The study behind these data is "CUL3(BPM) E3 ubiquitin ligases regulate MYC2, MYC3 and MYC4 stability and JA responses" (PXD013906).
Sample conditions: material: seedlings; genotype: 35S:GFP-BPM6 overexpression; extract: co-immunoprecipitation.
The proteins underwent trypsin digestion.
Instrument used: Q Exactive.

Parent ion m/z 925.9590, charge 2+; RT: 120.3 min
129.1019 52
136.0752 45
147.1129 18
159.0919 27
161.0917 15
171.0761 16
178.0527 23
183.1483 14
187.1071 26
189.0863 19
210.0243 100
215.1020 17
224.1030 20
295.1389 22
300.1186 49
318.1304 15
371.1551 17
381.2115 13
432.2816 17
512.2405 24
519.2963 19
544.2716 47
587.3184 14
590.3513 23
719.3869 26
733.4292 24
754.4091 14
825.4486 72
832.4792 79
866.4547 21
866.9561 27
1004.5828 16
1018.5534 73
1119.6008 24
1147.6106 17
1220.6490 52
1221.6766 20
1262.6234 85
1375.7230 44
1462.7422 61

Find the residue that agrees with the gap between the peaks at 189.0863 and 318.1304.
The interval measures 129.0441 and matches glutamate (E), residue mass 129.0426.

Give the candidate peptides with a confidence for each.
STEASLDEWLEGTTLAK (prob. 99%)

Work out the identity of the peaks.
129.10: y1-H2O
147.11: y1
159.09: imm. W
161.09: a2
171.08: b2-H2O
189.09: b2
300.12: b3-H2O
318.13: b3
371.16: b4-H2O
432.28: y4
590.35: y6
719.39: y7
832.48: y8
1018.55: y9
1147.61: y10
1262.62: y11
1375.72: y12
1462.74: y13

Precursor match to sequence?
The computed m/z is 925.9545; the error is therefore +4.8 ppm.